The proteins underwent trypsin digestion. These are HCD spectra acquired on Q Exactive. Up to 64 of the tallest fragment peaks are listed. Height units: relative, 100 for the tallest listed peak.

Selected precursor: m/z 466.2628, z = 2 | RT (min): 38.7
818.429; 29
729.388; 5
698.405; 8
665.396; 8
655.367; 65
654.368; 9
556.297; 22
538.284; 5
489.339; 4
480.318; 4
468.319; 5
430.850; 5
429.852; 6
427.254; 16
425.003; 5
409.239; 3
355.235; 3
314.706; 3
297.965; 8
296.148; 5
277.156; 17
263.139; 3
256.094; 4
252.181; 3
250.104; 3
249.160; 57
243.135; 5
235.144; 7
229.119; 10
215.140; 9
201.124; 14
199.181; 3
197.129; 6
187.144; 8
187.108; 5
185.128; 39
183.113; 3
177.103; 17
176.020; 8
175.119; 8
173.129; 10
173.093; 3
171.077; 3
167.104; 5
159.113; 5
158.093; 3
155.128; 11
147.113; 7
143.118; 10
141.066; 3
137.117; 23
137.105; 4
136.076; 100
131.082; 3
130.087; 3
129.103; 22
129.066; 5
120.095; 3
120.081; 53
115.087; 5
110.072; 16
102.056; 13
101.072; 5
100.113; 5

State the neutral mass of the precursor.
930.511 Da, the result of (m/z minus 1.00728) times 2.

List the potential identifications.
IYVEIER(+10.01)
Probability: 99%

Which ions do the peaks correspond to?
| m/z | ion |
|---|---|
| 102.056 | imm. E |
| 136.076 | imm. Y |
| 185.128 | y1 |
| 201.124 | internal VE-CO |
| 215.140 | internal EI-CO |
| 229.119 | internal VE |
| 235.144 | internal YV-CO |
| 243.135 | internal EI |
| 249.160 | a2 |
| 263.139 | internal YV |
| 277.156 | b2 |
| 427.254 | y3 |
| 538.284 | y4-H2O |
| 556.297 | y4 |
| 655.367 | y5 |
| 729.388 | b6-H2O |
| 818.429 | y6 |

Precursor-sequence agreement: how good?
Expected m/z 466.2598; deviation +6.5 ppm.

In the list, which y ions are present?
y1, y3, y4, y5 and y6.

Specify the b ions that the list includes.
b2.

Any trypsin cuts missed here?
Missed cleavages: none.